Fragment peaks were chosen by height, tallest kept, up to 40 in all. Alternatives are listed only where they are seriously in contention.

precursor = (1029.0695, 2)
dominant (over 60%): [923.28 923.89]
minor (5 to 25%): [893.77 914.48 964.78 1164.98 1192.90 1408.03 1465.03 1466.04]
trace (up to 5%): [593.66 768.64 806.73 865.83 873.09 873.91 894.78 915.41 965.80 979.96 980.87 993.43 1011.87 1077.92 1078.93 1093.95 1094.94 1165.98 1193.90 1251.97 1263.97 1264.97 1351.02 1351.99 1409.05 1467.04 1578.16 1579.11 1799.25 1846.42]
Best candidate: VLPGLIGGSADLASSNMTLLK
ID confidence: very high
Modifications: none; Error: +0.3 ppm; Matched intensity: 65%; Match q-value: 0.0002
Interpreted peaks: {"y7": 806.73, "y8": 893.77, "y9": 964.78, "y10": 1077.92, "y11": 1192.90, "y12": 1263.97, "y13": 1351.02, "y14": 1408.03, "y15": 1465.03, "y16": 1578.16, "y19²⁺": 923.28, "y20²⁺": 979.96, "b6": 593.66, "b10": 865.83, "b11": 980.87, "b12": 1093.95, "b13": 1164.98, "b14": 1251.97, "y19-H2O²⁺": 914.48, "y8 13C": 894.78, "y9 13C": 965.80, "y10 13C": 1078.93, "b12 13C": 1094.94, "b13 13C": 1165.98, "y11 13C": 1193.90, "y12 13C": 1264.97, "y13 13C": 1351.99, "y14 13C": 1409.05, "y15 13C": 1466.04, "y16 13C": 1579.11}

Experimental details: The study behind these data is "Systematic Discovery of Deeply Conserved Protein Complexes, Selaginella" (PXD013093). The origin of the sample is Selaginella moellendorffii. Native extract in Tris/NaCl/NP40 buffer; SEC or triple-column ion exchange (PolyWax, PolyWax, PolyCAT) HPLC fractionation; SP3 or ultrafiltration buffer exchange, reduction/alkylation, trypsin digest, C18 desalting; 75 min data-dependent LC-MS/MS on Orbitrap Fusion/Lumos. Experimental condition: run type: fraction series; material: green tissue; extract: native protein extract, size exclusion chromatography; fraction: SEC fraction 23. Proteolysis: trypsin. The data come from Orbitrap Fusion Lumos. MS2 resolution: low (0.5 m/z tolerance).